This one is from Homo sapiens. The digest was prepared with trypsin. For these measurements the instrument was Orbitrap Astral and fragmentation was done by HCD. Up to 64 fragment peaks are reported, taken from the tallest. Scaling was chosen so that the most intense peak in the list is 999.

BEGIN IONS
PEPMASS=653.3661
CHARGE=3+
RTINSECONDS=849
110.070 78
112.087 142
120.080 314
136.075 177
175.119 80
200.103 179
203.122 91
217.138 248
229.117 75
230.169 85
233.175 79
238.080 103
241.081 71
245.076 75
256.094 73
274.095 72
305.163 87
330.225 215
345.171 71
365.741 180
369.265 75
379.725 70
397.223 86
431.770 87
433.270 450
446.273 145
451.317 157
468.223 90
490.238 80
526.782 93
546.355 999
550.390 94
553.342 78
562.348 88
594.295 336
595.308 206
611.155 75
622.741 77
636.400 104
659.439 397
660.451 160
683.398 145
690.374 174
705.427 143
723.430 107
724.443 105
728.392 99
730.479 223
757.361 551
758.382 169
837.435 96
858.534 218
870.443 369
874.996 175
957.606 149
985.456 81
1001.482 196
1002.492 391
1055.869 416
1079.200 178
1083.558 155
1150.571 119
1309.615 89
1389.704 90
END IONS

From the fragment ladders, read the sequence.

Precursor (3+) at m/z 653.3661: neutral mass 1957.076 Da.

y ladder, read from the C-terminal end, beginning with water plus a proton (19.018):
y1 175.119: +156.101 = R
y(n) 594.295: +419.176 = residues left unassigned
y(n) 757.361: +163.066 = Y
y(n) 870.443: +113.082 = L/I
y(n) 1001.482: +131.039 = M
From the end of the y ladder to the whole peptide (MH+): 956.60 = residues left unassigned

Starting from a proton (1.007), the b series reads from the N-terminus:
b1 433.270: +432.263 = Q with the terminal +304.21
b2 546.355: +113.085 = L/I
b3 659.439: +113.084 = L/I
b4 730.479: +71.040 = A
b5 858.534: +128.055 = Q
b6 957.606: +99.072 = V

Sequence with mass gaps: [TMTpro]-QLLAQVMLY<419.176>R. L is written for L/I.

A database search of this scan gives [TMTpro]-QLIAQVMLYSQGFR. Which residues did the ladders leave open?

419.176: SQGF, 419.180 by calculation
Peptide mass: 1957.078 Da (calculated).

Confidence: very strong, 99%
Peak identities:
b2: 546.355
y6: 757.361
b1: 433.270
b3: 659.439
y7: 870.443
y5: 594.295
imm F: 120.080
b4: 730.479
b5: 858.534
y8: 1001.482
int. AQ: 200.103
imm Y: 136.075
b6: 957.606
imm R-NH3: 112.087
y2-NH3: 305.163
y1: 175.119
y4-NH3: 490.238